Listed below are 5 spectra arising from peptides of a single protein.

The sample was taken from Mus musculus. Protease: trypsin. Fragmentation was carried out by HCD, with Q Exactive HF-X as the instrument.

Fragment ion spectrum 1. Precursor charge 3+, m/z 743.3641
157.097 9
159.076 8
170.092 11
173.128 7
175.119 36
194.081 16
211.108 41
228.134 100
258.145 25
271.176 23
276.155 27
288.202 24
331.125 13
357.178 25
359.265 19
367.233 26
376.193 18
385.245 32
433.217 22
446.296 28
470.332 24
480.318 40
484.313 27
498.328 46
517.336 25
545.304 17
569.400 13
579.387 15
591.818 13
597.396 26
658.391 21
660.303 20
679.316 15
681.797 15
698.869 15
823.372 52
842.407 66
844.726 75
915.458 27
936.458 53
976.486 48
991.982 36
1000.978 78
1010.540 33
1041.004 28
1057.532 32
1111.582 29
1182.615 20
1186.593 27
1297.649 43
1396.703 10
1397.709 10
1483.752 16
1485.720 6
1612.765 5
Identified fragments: 175.119 is y1 +R, 288.202 is y2 +L, 545.304 is y4 +QE, 658.391 is y5 +L, 1010.540 is y8 +SHQ, 1111.582 is y9 +T, 1182.615 is y10 +A, 591.818 is y10++, 1297.649 is y11 +D, 1396.703 is y12 +V, 698.869 is y12++, 1483.752 is y13 +S, 936.458 is y17++, 1000.978 is y18++ +E, 228.134 is b2 +VQ, 357.178 is b3 +E, 842.407 is b16++, 271.176 is y2-NH3, 991.982 is y18-H2O++, 211.108 is b2-NH3, 159.076 is int. SA, 1397.709 is y12 isotope
Candidate: VQETSAESVDATSHQLQELR, probability 99%

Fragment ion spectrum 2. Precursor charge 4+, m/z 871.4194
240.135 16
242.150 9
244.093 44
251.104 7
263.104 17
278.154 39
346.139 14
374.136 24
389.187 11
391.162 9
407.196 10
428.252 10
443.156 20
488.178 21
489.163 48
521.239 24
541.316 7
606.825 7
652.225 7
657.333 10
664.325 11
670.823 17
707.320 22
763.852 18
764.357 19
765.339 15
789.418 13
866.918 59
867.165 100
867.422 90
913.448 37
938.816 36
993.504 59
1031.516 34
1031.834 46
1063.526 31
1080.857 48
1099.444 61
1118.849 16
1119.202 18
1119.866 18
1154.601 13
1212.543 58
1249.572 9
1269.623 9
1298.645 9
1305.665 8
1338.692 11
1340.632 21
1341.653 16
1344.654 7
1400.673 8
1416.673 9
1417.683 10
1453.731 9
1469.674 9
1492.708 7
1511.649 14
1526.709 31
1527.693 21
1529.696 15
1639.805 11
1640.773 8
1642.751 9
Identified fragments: 278.154 is y2 +MK, 407.196 is y3 +E, 521.239 is y4 +N, 707.320 is y5 +W, 1099.444 is y8 +NDY, 1212.543 is y9 +L, 1340.632 is y10 +K, 670.823 is y10++, 1469.674 is y11 +E, 1526.709 is y12 +G, 763.852 is y12++, 938.816 is y23+++, 1031.516 is y25+++ +DY, 244.093 is b2 +QD, 391.162 is b3 +F, 389.187 is y3-H2O, 374.136 is b3-NH3, 488.178 is b4-H2O, 489.163 is b4-NH3, 652.225 is b5-NH3, 765.339 is b12-NH3++, 1642.751 is b13-NH3, 913.448 is b15-H2O++, 1298.645 is b22-NH3++, 866.918 is precursor-H2O++++, 867.165 is precursor-NH3++++, 242.150 is int. ALG, 263.104 is int. DF, 428.252 is int. LGEK, 764.357 is y12++ isotope, 867.422 is precursor-NH3++++ isotope
Candidate: QDFDYTNEYRLTILALGEKLNDYWNEMK, probability 99%

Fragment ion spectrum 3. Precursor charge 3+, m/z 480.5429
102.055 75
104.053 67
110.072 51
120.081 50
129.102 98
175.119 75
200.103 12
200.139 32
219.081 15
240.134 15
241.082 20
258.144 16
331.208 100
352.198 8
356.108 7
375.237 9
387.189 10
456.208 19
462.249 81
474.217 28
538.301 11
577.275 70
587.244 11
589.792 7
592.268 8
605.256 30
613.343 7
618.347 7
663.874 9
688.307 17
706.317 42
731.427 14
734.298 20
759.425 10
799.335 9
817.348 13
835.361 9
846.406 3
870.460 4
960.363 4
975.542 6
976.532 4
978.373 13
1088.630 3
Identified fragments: 175.119 is y1 +R, 331.208 is y3 +GV, 462.249 is y4 +M, 577.275 is y5 +D, 706.317 is y6 +E, 835.361 is y7 +E, 258.144 is b2 +KE, 387.189 is b3 +E, 474.217 is b4 +S, 605.256 is b5 +M, 734.298 is b6 +E, 978.373 is b8 +ED, 688.307 is y6-H2O, 817.348 is y7-H2O, 240.134 is b2-H2O, 456.208 is b4-H2O, 587.244 is b5-H2O, 960.363 is b8-H2O, 219.081 is int. SM, 102.055 is Imm-E, 104.053 is Imm-M
Candidate: KEESMEEDMGVR, probability 99%

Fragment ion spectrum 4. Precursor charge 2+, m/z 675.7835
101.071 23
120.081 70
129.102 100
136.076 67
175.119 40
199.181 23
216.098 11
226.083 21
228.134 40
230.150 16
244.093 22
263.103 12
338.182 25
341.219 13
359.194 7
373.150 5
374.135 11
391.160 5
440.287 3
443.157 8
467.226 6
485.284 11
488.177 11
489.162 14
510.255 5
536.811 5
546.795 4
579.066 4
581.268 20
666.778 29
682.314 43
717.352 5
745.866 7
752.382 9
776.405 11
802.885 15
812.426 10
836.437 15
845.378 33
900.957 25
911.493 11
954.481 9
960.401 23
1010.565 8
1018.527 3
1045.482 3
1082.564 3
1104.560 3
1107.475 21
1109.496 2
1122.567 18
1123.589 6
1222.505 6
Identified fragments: 175.119 is y1 +R, 338.182 is y2 +Y, 467.226 is y3 +E, 581.268 is y4 +N, 682.314 is y5 +T, 845.378 is y6 +Y, 960.401 is y7 +D, 1107.475 is y8 +F, 1222.505 is y9 +D, 244.093 is b2 +QD, 391.160 is b3 +F, 226.083 is b2-H2O, 373.150 is b3-H2O, 374.135 is b3-NH3, 488.177 is b4-H2O, 489.162 is b4-NH3, 101.071 is a1, 216.098 is a2, 666.778 is precursor-H2O++, 263.103 is int. DF, 120.081 is Imm-F, 136.076 is Imm-Y
Candidate: QDFDYTNEYR, probability 99%

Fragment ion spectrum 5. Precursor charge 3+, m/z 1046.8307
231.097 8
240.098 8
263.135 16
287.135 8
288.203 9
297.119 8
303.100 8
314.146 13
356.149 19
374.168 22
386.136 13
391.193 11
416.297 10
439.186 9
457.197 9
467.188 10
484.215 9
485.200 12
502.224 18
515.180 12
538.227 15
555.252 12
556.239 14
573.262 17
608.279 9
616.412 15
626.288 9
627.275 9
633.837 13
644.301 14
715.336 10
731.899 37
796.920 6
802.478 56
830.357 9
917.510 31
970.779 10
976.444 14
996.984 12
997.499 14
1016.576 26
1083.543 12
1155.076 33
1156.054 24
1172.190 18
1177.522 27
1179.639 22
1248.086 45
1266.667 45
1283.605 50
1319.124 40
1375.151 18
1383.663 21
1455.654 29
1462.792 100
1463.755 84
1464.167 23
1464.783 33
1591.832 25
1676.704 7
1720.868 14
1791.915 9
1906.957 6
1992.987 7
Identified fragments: 288.203 is y2 +LR, 416.297 is y3 +K, 616.412 is y5 +SL, 802.478 is y7 +GE, 917.510 is y8 +D, 1016.576 is y9 +V, 1179.639 is y10 +Y, 1266.667 is y11 +S, 633.837 is y11++, 1462.792 is y13 +PV, 731.899 is y13++, 1591.832 is y14 +E, 1720.868 is y15 +E, 1791.915 is y16 +A, 1992.987 is y18 +SN, 996.984 is y18++, 1155.076 is y22++, 1248.086 is y24++ +AD, 1283.605 is y25++ +A, 1319.124 is y26++ +A, 374.168 is b4, 502.224 is b5 +Q, 573.262 is b6 +A, 644.301 is b7 +A, 715.336 is b8 +A, 830.357 is b9 +D, 1676.704 is b18, 484.215 is b5-H2O, 485.200 is b5-NH3, 555.252 is b6-H2O, 556.239 is b6-NH3, 626.288 is b7-H2O, 627.275 is b7-NH3, 287.135 is int. TGQ, 314.146 is int. GQQ
Candidate: STGQQAAADGSTASNAEEPVSYVDGESLKLR, probability 99%

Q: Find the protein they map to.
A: MORC family CW-type zinc finger protein 3 (Morc3, F7BJB9).

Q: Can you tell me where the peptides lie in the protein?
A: QDFDYTNEYR (359-368), QDFDYTNEYRLTILALGEKLNDYWNEMK (359-386), KEESMEEDMGVR (658-669), VQETSAESVDATSHQLQELR (684-703), STGQQAAADGSTASNAEEPVSYVDGESLKLR (866-896).

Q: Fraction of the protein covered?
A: 91 of 942 residues covered (10%).